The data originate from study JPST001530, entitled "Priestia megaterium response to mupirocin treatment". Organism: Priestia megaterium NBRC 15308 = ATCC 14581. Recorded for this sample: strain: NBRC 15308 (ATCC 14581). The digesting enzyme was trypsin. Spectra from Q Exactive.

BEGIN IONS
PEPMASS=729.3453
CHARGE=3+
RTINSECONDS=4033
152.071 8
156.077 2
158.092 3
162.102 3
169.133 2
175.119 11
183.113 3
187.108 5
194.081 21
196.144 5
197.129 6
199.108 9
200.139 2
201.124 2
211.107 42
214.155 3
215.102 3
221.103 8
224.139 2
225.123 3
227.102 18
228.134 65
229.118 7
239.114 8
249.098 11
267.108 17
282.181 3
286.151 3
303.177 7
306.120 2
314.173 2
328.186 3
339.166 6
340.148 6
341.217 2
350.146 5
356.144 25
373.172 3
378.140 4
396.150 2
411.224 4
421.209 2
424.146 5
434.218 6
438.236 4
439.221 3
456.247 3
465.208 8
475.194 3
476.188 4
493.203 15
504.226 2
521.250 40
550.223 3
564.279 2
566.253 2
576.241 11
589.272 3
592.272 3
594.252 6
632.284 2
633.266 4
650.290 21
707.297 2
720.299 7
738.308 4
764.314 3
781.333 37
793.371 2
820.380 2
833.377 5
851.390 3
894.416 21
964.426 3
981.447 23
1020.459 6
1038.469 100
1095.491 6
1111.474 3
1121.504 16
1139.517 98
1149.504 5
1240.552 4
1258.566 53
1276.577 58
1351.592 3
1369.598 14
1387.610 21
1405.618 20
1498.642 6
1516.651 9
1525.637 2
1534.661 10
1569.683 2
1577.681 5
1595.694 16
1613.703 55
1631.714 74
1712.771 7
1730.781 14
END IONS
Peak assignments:
y10: 1038.469
y11: 1139.517
y15: 1631.714
b2: 228.134
y12: 1276.577
y15-H2O: 1613.703
y12-H2O: 1258.566
b2-NH3: 211.107
y5: 521.250
y7: 781.333
internal PEE: 356.144
y9: 981.447
y8: 894.416
y6: 650.290
y13-H2O: 1387.610
y13: 1405.618
internal PE: 227.102
internal EH: 267.108
y11-H2O: 1121.504
internal PEEH: 493.203
y16: 1730.781
internal EH-H2O: 249.098
y1: 175.119
y14: 1534.661
y14-H2O: 1516.651
internal PE-CO: 199.108
internal HT-H2O: 221.103
internal HT: 239.114
y16-H2O: 1712.771
internal ID: 229.118
y3: 303.177
y4: 434.218
y10-H2O: 1020.459
internal VP: 197.129
internal PEEHT: 594.252
internal DV-CO: 187.108
b4-H2O: 438.236
y6-NH3: 633.266
internal EEH-H2O: 378.140
internal IDV: 328.186
internal SI-H2O: 183.113
y1-NH3: 158.092
b4: 456.247
y3-NH3: 286.151
internal DV: 215.102
y9-NH3: 964.426
b4-NH3: 439.221
a2: 200.139
b3: 341.217
internal SI: 201.124
y5-NH3: 504.226
internal EEH: 396.150
y6-H2O: 632.284
internal VP-CO: 169.133
Top hit: VQIDVPEEHTGSIMESMGAR (prob. 99%)
Formula: C90H148N26O33S2 | Precursor mass error: -0.1 ppm | Explained intensity: 82% | Cleavages seen: 17 of 19 | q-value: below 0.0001 | Protein match: Large ribosomal subunit assembly factor BipA (typA, A0A0B6AM43) | Measured neutral mass: 2185.014 Da | Order taken from the database: V1-Q2, G18-A19